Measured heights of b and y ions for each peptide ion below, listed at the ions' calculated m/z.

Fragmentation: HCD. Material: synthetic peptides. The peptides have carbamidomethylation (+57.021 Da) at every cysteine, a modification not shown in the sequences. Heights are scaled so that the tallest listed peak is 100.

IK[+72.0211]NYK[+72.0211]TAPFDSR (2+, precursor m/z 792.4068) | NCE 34
175.119 / 11% "y1"
262.151 / 82% "y2"
314.207 / 43% "b2"
377.178 / 5% "y3"
428.250 / 25% "b3"
524.246 / 2% "y4"
591.314 / 9% "b4"
621.299 / 53% "y5"
692.336 / 32% "y6"
793.384 / 67% "y7"
993.500 / 49% "y8"
1156.563 / 40% "y9"
1270.606 / 100% "y10"
1470.722 / 4% "y11"

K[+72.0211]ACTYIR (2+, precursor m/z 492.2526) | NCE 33
175.119 / 84% "y1"
272.160 / 53% "b2"
288.203 / 27% "y2"
451.266 / 48% "y3"
552.314 / 100% "y4"

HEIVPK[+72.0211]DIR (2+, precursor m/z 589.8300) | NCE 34
175.119 / 59% "y1"
240.134 / 7% "b4++"
267.109 / 71% "b2"
288.203 / 100% "y2"
350.703 / 3% "y5++"
479.261 / 28% "b4"
502.774 / 14% "b8++"
576.314 / 7% "b5"
700.399 / 57% "y5"
799.467 / 36% "y6"
912.551 / 92% "y7"
1041.594 / 51% "y8"

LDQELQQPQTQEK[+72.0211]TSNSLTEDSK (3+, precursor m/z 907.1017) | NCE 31
147.113 / 40% "y1"
229.118 / 48% "b2"
234.145 / 48% "y2"
349.172 / 46% "y3"
357.177 / 20% "b3"
478.214 / 15% "y4"
486.219 / 59% "b4"
579.262 / 74% "y5"
641.312 / 18% "y11++"
692.346 / 33% "y6"
727.362 / 59% "b6"
779.378 / 32% "y7"
855.421 / 53% "b7"
893.421 / 28% "y8"
932.942 / 100% "y16++"
980.453 / 73% "y9"
1081.501 / 80% "y10"
1181.580 / 4% "b10"
1410.659 / 5% "y12"
1538.718 / 11% "y13"

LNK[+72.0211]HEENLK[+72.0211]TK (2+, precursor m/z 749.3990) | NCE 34
147.113 / 43% "y1"
228.134 / 21% "b2"
248.160 / 75% "y2"
428.250 / 65% "b3"
448.277 / 51% "y3"
469.222 / 4% "b7++"
535.777 / 46% "y8++"
561.361 / 12% "y4"
565.309 / 20% "b4"
635.836 / 53% "y9++"
675.404 / 22% "y5"
676.346 / 17% "b10++"
692.857 / 35% "y10++"
694.352 / 18% "b5"
804.446 / 42% "y6"
823.394 / 37% "b6"
933.489 / 83% "y7"
937.437 / 37% "b7"
1050.521 / 47% "b8"
1070.548 / 100% "y8"
1250.638 / 24% "b9"
1270.664 / 20% "y9"
1384.707 / 4% "y10"

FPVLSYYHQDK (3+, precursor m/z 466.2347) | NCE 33
147.113 / 23% "y1"
245.128 / 18% "b2"
262.140 / 13% "y2"
264.132 / 9% "y4++"
345.664 / 8% "y5++"
390.198 / 22% "y3"
427.196 / 16% "y6++"
470.712 / 34% "y7++"
527.254 / 92% "y8++"
527.257 / 92% "y4"
576.788 / 10% "y9++"
690.321 / 50% "y5"
853.384 / 33% "y6"
940.416 / 100% "y7"
1053.500 / 47% "y8"
1152.568 / 6% "y9"

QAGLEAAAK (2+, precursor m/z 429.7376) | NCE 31
147.113 / 73% "y1"
218.150 / 44% "y2"
257.124 / 2% "b3"
289.187 / 23% "y3"
301.679 / 9% "y6++"
360.224 / 49% "y4"
365.708 / 3% "y8++"
489.267 / 100% "y5"
570.288 / 1% "b6"
602.351 / 18% "y6"
659.372 / 60% "y7"
712.362 / 5% "b8"
730.409 / 16% "y8"

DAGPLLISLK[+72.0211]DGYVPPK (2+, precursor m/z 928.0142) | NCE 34
147.113 / 7% "y1"
187.071 / 2% "b2"
244.093 / 3% "b3"
244.166 / 19% "y2"
341.146 / 5% "b4"
341.218 / 100% "y3"
440.287 / 5% "y4"
454.230 / 10% "b5"
567.314 / 10% "b6"
660.372 / 6% "y6"
680.398 / 2% "b7"
767.430 / 1% "b8"
775.398 / 4% "y7"
880.514 / 1% "b9"
975.515 / 5% "y8"
1088.599 / 3% "y9"
1175.631 / 19% "y10"
1288.715 / 14% "y11"
1401.799 / 4% "y12"

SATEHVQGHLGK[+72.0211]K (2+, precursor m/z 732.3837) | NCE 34
147.113 / 34% "y1"
347.229 / 56% "y2"
404.250 / 81% "y3"
517.334 / 95% "y4"
526.226 / 97% "b5"
538.304 / 64% "y9++"
625.294 / 58% "b6"
659.331 / 39% "b12++"
711.415 / 80% "y6"
839.473 / 90% "y7"
938.542 / 100% "y8"
1075.601 / 48% "y9"
1117.538 / 54% "b11"

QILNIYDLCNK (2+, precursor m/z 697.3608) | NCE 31
147.113 / 54% "y1"
242.150 / 100% "b2"
261.156 / 49% "y2"
325.152 / 4% "y5++"
355.234 / 15% "b3"
421.186 / 60% "y3"
469.277 / 14% "b4"
520.247 / 19% "y8++"
534.270 / 69% "y4"
633.332 / 77% "y10++"
649.297 / 69% "y5"
812.361 / 97% "y6"
860.451 / 4% "b7"
925.445 / 43% "y7"
1039.488 / 74% "y8"
1152.572 / 49% "y9"

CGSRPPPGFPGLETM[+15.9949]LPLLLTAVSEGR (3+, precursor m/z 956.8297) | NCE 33
175.119 / 4% "y1"
232.140 / 7% "y2"
361.183 / 3% "y3"
448.215 / 9% "y4"
547.283 / 7% "y5"
555.761 / 1% "b11++"
578.340 / 4% "y11++"
618.321 / 10% "y6"
719.368 / 22% "y7"
832.452 / 26% "y8"
945.536 / 18% "y9"
957.024 / 2% "y18++"
1058.620 / 7% "y10"
1155.673 / 100% "y11"
1268.757 / 12% "y12"
1415.793 / 3% "y13"
1516.840 / 3% "y14"
1645.883 / 1% "y15"

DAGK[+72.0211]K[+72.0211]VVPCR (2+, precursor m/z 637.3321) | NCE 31
175.119 / 100% "y1"
187.071 / 18% "b2"
244.093 / 6% "b3"
444.209 / 22% "b4"
743.393 / 19% "b6"
842.462 / 14% "b7"
1087.593 / 12% "y8"

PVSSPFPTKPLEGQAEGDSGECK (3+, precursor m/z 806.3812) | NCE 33
147.113 / 12% "y1"
197.128 / 81% "b2"
284.160 / 34% "b3"
307.143 / 46% "y2"
371.193 / 23% "b4"
436.186 / 6% "y3"
468.245 / 7% "b5"
493.208 / 12% "y4"
580.240 / 56% "y5"
615.314 / 15% "b6"
695.266 / 7% "y6"
738.817 / 17% "y14++"
752.288 / 48% "y7"
802.865 / 14% "y15++"
853.388 / 6% "y16++"
881.331 / 31% "y8"
901.915 / 65% "y17++"
952.368 / 43% "y9"
975.449 / 14% "y18++"
1023.975 / 28% "y19++"
1067.491 / 13% "y20++"
1080.426 / 6% "y10"
1111.008 / 48% "y21++"
1137.448 / 43% "y11"
1160.542 / 12% "y22++"
1266.490 / 19% "y12"
1476.627 / 100% "y14"
1802.823 / 7% "y17"

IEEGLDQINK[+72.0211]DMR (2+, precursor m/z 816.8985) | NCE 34
175.119 / 28% "y1"
243.134 / 46% "b2"
306.159 / 64% "y2"
372.177 / 7% "b3"
421.186 / 20% "y3"
429.198 / 13% "b4"
542.282 / 4% "b5"
621.302 / 17% "y4"
735.345 / 75% "y5"
785.368 / 4% "b7"
848.429 / 47% "y6"
898.452 / 2% "b8"
976.488 / 54% "y7"
1012.495 / 2% "b9"
1091.515 / 100% "y8"
1204.599 / 16% "y9"
1261.620 / 54% "y10"
1390.663 / 43% "y11"
1519.706 / 8% "y12"